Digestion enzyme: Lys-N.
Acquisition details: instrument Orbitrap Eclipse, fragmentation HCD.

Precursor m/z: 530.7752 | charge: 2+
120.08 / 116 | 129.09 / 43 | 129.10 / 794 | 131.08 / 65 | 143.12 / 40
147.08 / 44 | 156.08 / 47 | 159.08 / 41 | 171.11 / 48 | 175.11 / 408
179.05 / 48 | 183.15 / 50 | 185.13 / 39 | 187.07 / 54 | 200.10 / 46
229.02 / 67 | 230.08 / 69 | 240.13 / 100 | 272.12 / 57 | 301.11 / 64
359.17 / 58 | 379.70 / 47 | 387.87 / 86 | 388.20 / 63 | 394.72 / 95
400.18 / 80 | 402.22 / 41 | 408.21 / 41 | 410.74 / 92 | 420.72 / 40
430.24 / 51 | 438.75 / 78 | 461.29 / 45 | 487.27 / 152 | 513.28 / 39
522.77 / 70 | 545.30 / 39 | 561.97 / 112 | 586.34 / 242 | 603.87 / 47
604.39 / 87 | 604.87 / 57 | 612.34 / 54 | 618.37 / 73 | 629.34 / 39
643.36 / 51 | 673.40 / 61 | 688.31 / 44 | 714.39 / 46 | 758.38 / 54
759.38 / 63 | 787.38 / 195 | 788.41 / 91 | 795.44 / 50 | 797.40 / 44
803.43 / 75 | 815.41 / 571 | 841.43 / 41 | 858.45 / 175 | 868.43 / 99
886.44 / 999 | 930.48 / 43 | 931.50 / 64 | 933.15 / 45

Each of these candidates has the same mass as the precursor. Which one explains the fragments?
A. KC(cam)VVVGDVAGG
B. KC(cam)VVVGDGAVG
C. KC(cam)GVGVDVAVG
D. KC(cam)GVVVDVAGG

Answer: B (KC(cam)VVVGDGAVG).

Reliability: secure
Annotated peaks:
886.44 → b9
815.41 → b8
175.11 → y2
586.34 → b5
858.45 → a9
487.27 → b4
868.43 → b9-H2O
400.18 → y5-H2O
230.08 → int. GDG
301.11 → int. GDGA
388.20 → b3
359.17 → int. C(cam)VV
272.12 → int. VGD
758.38 → b7
643.36 → b6
171.11 → int. AV
379.70 → b7++
797.40 → b8-H2O
408.21 → b8++
143.12 → int. AV-CO